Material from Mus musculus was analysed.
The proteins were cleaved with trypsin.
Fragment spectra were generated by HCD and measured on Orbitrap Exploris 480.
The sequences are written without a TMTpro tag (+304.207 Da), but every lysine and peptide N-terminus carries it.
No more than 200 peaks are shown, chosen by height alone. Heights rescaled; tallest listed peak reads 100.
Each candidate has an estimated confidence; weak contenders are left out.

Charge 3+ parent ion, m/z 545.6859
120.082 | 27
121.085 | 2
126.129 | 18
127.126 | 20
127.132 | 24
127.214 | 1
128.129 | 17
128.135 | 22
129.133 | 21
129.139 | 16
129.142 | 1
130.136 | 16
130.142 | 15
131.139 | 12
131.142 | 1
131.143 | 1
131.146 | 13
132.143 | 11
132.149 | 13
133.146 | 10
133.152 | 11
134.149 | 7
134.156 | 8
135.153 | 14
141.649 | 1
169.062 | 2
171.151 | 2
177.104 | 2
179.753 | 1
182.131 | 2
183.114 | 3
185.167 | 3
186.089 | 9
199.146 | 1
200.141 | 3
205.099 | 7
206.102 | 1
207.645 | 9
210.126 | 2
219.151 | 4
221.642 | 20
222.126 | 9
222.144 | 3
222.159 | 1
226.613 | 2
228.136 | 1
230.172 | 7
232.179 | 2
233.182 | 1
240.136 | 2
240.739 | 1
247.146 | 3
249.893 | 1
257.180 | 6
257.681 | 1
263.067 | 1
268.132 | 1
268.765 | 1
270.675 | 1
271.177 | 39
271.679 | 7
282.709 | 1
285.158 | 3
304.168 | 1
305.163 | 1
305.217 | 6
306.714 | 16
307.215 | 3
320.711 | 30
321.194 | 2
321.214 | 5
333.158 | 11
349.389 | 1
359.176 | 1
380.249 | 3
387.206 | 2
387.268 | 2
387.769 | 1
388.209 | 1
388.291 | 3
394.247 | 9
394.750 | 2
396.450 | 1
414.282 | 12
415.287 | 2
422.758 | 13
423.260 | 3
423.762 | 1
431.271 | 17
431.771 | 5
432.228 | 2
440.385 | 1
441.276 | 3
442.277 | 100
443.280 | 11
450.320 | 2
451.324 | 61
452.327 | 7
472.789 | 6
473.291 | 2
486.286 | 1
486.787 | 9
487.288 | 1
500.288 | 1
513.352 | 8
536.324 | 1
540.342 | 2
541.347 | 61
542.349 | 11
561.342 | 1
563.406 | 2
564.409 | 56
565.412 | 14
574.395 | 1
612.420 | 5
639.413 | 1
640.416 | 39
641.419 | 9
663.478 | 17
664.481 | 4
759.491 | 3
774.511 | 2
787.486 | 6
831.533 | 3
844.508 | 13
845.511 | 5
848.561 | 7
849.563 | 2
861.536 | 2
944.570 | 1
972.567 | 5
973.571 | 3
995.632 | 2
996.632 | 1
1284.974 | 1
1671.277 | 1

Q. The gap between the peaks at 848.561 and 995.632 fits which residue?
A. The residue matching the gap of 147.071 is phenylalanine (F), residue mass 147.068.

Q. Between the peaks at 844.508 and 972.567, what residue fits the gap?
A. Delta = 128.059; match: glutamine (Q) (residue mass 128.059).

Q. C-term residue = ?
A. K = lysine.

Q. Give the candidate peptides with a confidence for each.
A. HVVFGQVIK - very high

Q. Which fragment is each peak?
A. immonium F at 120.082 | immonium F isotope at 121.085 | tag reporter at 126.129 | tag reporter at 127.126 | tag reporter at 127.132 | tag reporter at 128.129 | tag reporter at 128.135 | tag reporter at 129.133 | tag reporter at 129.139 | tag reporter at 129.142 | tag reporter at 130.136 | tag reporter at 130.142 | tag reporter at 131.139 | tag reporter at 131.142 | tag reporter at 131.143 | tag reporter at 131.146 | tag reporter at 132.143 | tag reporter at 132.149 | tag reporter at 133.146 | tag reporter at 133.152 | tag reporter at 134.149 | tag reporter at 134.156 | tag reporter at 135.153 | internal VV-CO at 171.151 | internal FG-CO at 177.104 | internal GQ at 186.089 | internal VV at 199.146 | internal QV-CO at 200.141 | internal FG at 205.099 | internal FG isotope at 206.102 | internal VF-CO at 219.151 | b1++ at 221.642 | b1++ isotope at 222.144 | internal QV at 228.136 | internal VF at 247.146 | b2++ at 271.177 | b2++ isotope at 271.679 | y2++ at 282.709 | internal GQV at 285.158 | internal VFG at 304.168 | tag ion at 305.217 | b3++ at 320.711 | b3++ isotope at 321.214 | internal FGQ at 333.158 | b4++ at 394.247 | b4++ isotope at 394.750 | a1 at 414.282 | a1 isotope at 415.287 | b5++ at 422.758 | b5++ isotope at 423.260 | b5++ 2nd isotope at 423.762 | internal VFGQ at 432.228 | b1 at 442.277 | b1 isotope at 443.280 | y1 at 451.324 | y1 isotope at 452.327 | b6++ at 486.787 | b6++ isotope at 487.288 | a2 at 513.352 | b7++ at 536.324 | b2 at 541.347 | b2 isotope at 542.349 | y2 at 564.409 | y2 isotope at 565.412 | a3 at 612.420 | b3 at 640.416 | b3 isotope at 641.419 | y3 at 663.478 | y3 isotope at 664.481 | a4 at 759.491 | y4-NH3 at 774.511 | b4 at 787.486 | y5-NH3 at 831.533 | b5 at 844.508 | b5 isotope at 845.511 | y5 at 848.561 | y5 isotope at 849.563 | a6 at 944.570 | b6 at 972.567 | b6 isotope at 973.571 | y6 at 995.632 | y6 isotope at 996.632

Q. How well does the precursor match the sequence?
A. The deviation from the calculated m/z of 545.6794 is +11.8 ppm.

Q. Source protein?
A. Peptidyl-prolyl cis-trans isomerase D (Ppid, Q9CR16), residues 146 to 154.